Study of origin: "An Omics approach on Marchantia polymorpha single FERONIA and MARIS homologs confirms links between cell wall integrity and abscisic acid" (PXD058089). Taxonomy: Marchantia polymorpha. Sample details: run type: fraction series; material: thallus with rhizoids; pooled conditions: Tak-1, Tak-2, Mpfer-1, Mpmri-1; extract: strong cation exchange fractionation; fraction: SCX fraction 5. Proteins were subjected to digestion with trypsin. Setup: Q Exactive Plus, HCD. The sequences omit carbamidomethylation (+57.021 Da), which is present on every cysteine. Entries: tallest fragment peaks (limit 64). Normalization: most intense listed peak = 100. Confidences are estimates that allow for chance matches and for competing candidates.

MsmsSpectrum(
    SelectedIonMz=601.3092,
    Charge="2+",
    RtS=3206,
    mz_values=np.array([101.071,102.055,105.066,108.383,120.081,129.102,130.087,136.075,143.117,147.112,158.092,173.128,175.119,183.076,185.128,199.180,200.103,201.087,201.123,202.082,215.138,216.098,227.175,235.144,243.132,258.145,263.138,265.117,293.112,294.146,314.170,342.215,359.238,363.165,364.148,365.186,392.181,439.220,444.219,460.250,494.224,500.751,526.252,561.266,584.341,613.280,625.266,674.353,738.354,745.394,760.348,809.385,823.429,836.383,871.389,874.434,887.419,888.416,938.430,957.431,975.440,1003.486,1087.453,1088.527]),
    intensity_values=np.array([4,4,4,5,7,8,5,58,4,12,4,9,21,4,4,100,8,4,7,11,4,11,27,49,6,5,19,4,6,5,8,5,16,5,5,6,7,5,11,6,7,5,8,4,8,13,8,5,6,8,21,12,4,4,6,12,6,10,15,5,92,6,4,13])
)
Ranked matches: {"IISQFSSYEK": "firm, 99%"}
PTMs: none | Formula: C55H84N12O18 | Calculated monoisotopic mass: 1200.6027 Da | Matched intensity: 59% | Bonds covered: 8 of 9 | Measured neutral mass: 1200.604 Da
What each peak is: {"y1": 147.112, "y3": 439.220, "y4": 526.252, "y5": 613.280, "y6": 760.348, "y7": 888.416, "y8": 975.440, "y9": 1088.527, "b2": 227.175, "y1-H2O": 129.102, "y1-NH3": 130.087, "y2-H2O": 258.145, "y7-NH3": 871.389, "y8-H2O": 957.431, "b7-H2O": 745.394, "a2": 199.180, "internal IS-CO": 173.128, "internal IS": 201.123, "internal SQ": 216.098, "internal YE-CO": 265.117, "internal YE": 293.112, "internal SQF": 363.165, "imm(Q)": 101.071, "imm(E)": 102.055, "imm(F)": 120.081, "imm(Y)": 136.075}
Further peaks fit a co-eluting peptide: VYEALMEAM(ox)K, charge 2, m/z 600.79; its peaks: b2 263.138, y2 294.146, y3 365.186, b3 392.181, y4 494.224, y5 625.266, y6 738.354, y7 809.385, b7 836.383, y8 938.430